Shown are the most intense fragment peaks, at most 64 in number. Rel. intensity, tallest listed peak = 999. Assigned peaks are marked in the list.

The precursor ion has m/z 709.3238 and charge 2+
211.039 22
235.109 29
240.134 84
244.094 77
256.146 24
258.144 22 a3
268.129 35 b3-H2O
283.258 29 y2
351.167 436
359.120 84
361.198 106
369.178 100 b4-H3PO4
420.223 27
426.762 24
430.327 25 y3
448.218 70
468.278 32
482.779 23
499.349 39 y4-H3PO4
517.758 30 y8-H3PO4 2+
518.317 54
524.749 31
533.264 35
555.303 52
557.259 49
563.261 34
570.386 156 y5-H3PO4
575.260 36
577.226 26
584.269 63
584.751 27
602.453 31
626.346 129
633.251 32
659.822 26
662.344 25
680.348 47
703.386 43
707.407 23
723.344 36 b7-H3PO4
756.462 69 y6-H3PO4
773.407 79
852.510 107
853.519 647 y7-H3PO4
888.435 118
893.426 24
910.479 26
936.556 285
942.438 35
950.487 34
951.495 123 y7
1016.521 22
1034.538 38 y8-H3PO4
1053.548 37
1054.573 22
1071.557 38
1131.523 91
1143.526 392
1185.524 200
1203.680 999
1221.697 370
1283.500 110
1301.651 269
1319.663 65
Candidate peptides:
1. EGVT(ph)PWAS(ph)FK(+4)K(+4) (0.99)
Backbone bonds with an ion: 3 of 10; Organism: Homo sapiens; Observed mass: 1416.633 Da; Order taken from the database: E1-T4, P5-S8

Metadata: Material from Homo sapiens was analysed. Proteins were subjected to digestion with trypsin. Instrument used: Q Exactive HF-X. The software merged each recognised isotope cluster into one peak at charge 1.